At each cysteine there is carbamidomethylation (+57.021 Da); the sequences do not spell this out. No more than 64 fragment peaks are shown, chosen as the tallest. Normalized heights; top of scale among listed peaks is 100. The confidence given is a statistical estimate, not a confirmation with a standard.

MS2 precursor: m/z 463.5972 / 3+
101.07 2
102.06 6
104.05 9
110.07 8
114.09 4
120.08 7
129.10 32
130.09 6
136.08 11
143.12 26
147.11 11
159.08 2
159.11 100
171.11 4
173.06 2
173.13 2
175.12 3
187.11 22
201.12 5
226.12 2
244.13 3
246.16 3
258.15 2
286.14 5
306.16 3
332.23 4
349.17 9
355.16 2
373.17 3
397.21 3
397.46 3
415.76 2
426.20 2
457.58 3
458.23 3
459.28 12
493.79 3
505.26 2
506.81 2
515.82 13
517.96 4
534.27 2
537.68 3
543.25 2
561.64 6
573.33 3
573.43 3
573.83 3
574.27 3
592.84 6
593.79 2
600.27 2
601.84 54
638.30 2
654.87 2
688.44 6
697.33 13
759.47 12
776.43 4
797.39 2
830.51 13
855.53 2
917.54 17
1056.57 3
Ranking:
1. SVGDLSAADLKGKK	99%
Modified residues: none; Formula: C59H105N17O21; Precursor mass error: +1.9 ppm; Intensity explained: 66%; Cleavages seen: 9 of 13; Order not fixed by the main ion series: S1-V2, D9-K11, G12-K13
Ion assignments: 129.10 is y1-H2O | 130.09 is y1-NH3 | 147.11 is y1 | 159.08 is internal-SA | 159.11 is a2 | 173.06 is internal-GD | 173.13 is internal-LS-CO | 187.11 is b2 | 201.12 is internal-LS | 226.12 is b3-H2O | 244.13 is b3 | 286.14 is internal-GDL | 332.23 is y3 | 415.76 is y8^2 | 459.28 is y9^2 | 506.81 is y10-H2O^2 | 515.82 is y10^2 | 573.33 is y11^2 | 573.83 is y11^2 iso1 | 592.84 is y12-H2O^2 | 601.84 is y12^2 | 688.44 is y6 | 759.47 is y7 | 830.51 is y8 | 917.54 is y9

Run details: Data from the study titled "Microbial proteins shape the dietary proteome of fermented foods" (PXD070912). Digestion protease: trypsin. Tandem mass spectra were obtained on Orbitrap Exploris 480 by means of HCD fragmentation.